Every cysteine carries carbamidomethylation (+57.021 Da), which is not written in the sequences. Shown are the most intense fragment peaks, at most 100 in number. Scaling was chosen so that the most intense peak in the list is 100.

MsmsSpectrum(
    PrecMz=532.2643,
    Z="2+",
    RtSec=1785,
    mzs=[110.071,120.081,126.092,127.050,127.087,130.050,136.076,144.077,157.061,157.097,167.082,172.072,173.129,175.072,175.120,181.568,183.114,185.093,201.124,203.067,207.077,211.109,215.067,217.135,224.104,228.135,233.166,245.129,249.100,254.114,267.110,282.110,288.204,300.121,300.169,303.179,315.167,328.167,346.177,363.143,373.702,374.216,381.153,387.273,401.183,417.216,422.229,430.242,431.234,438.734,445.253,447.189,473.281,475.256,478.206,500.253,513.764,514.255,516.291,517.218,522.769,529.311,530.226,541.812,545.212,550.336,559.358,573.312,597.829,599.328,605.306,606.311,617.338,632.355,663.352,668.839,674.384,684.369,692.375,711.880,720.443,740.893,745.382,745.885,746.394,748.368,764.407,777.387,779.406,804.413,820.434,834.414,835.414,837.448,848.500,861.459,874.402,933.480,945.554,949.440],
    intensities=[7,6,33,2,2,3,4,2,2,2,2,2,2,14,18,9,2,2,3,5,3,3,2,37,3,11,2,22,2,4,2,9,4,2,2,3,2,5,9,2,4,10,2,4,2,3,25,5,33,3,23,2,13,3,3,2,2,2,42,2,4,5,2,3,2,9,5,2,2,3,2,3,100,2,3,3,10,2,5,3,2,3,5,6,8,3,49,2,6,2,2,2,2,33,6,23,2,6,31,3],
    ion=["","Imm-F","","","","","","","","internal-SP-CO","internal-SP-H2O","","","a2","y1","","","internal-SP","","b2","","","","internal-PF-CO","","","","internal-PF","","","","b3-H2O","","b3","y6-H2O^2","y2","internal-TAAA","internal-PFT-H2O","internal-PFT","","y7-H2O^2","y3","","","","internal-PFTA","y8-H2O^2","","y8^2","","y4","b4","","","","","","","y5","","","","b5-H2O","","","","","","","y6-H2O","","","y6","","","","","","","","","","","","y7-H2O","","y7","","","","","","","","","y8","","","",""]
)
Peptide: DSPFTAAAQR [confident]
Chemical formula: C45H70N14O16 | Species: Saccharomyces cerevisiae | Precursor neutral mass: 1062.514 Da | Residues whose order the peaks leave open: D1-S2

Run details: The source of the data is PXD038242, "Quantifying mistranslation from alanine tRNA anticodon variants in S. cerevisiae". Organism of origin: Saccharomyces cerevisiae. The sample: material: cells; medium: medium lacking leucine and uracil. Protease for the digest: trypsin. Precursors were fragmented using HCD; instrument: Orbitrap Eclipse.